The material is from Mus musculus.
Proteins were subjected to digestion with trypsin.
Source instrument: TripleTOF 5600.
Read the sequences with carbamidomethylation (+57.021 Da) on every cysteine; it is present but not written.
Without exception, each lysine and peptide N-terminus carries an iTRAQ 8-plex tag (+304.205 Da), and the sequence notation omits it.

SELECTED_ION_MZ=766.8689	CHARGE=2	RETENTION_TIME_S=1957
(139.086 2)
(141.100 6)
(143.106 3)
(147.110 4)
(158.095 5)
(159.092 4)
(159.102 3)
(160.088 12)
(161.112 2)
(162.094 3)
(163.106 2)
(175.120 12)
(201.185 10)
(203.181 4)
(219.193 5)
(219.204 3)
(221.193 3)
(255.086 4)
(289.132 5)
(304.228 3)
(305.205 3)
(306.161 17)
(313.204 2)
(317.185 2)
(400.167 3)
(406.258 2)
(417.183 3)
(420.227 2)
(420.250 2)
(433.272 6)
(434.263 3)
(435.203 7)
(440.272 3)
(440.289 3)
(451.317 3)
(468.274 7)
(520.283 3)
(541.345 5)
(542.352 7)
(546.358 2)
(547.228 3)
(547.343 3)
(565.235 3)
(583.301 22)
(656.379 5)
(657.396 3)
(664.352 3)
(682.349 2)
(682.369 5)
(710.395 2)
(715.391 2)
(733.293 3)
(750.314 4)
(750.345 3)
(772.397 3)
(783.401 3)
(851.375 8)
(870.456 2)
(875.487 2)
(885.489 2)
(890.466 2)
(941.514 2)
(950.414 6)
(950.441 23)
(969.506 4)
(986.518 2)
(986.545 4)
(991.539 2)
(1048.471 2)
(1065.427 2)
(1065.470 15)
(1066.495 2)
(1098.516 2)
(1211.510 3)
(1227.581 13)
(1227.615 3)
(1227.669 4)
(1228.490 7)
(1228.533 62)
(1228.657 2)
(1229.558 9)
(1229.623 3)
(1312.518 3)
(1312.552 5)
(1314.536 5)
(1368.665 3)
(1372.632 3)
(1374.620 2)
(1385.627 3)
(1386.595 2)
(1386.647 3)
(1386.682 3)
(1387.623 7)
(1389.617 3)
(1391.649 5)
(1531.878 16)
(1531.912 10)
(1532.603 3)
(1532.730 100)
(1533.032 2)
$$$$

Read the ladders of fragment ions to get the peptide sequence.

Since the precursor at m/z 766.8689 has charge 2+, its neutral mass is 1531.723 Da.

y ladder, starting at 19.018 for water plus a proton, read from the C-terminus:
y1 175.120: +156.102 = R
y2 306.161: +131.041 = M
y3 435.203: +129.042 = E
y5 750.314: +315.111 = perhaps E + W (order unknown)
y6 851.375: +101.061 = T
y7 950.441: +99.066 = V
y8 1065.470: +115.029 = D
Last y -> MH+ (whole peptide): 467.26 = Y with the terminal +304.21

With a proton (1.007) as the starting point, the b ladder from the N-terminus reads:
b1 468.274: +467.267 = Y with the terminal +304.21
b2 583.301: +115.027 = D
b3 682.369: +99.068 = V
b5 969.506: +287.137 = perhaps M + R, or T + W (order unknown)
b7 1227.581: +258.075 = a gap consistent with E + E
Last b -> MH+ - H2O (whole peptide): 287.14 = perhaps M + R, or T + W (order unknown)

Given the precursor mass, the b ion at 969.506 and the y ion at 750.314 break bonds that are 186.08 apart: W
Given the precursor mass, the b ion at 969.506 and the y ion at 435.203 break bonds that are 129.03 apart: E

Record: peptide YDVTWEEMR, matched; mass 1531.728 Da, calculated.

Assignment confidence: 0.99
Annotation: 158.095: y1-NH3 | 159.092: imm(W) | 175.120: y1 | 289.132: y2-NH3 | 306.161: y2 | 417.183: y6-H2O^2 | 435.203: y3 | 440.289: a1 | 468.274: b1 | 547.228: y4-NH3 | 583.301: b2 | 664.352: b3-H2O | 682.369: b3 | 733.293: y5-NH3 | 750.314: y5 | 851.375: y6 | 950.441: y7 | 969.506: b5 | 1065.470: y8 | 1227.581: b7 | 1532.730: p